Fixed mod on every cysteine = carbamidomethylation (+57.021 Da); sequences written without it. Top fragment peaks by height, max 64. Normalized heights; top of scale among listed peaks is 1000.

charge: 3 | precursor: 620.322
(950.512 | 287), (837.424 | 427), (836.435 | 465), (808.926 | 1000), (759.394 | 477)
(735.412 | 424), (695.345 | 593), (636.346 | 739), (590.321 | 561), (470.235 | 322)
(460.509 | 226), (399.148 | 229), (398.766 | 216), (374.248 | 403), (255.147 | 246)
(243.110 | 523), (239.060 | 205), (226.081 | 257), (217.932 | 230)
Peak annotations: 374.248 is y3, 636.346 is y5, 735.412 is y6, 950.512 is y8, 759.394 is y13^2, 808.926 is y14^2, 243.110 is b2, 226.081 is b2-NH3
Proposed peptide: NQVARNPENTVFDAKR (very likely)
Mods: none
Formula: C78H127N27O26
Theoretical neutral mass: 1857.9446 Da
Share of listed intensity explained: 52%
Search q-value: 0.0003
Measured neutral mass: 1857.944 Da
Residues whose order the peaks leave open: N1-Q2, A4-E8, N9-T10, F12-D13, A14-R16

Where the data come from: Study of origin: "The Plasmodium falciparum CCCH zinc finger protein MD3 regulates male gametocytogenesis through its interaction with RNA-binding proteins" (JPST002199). The sample: organism: Plasmodium falciparum. Protease for the digest: trypsin. Peptides were fragmented with HCD.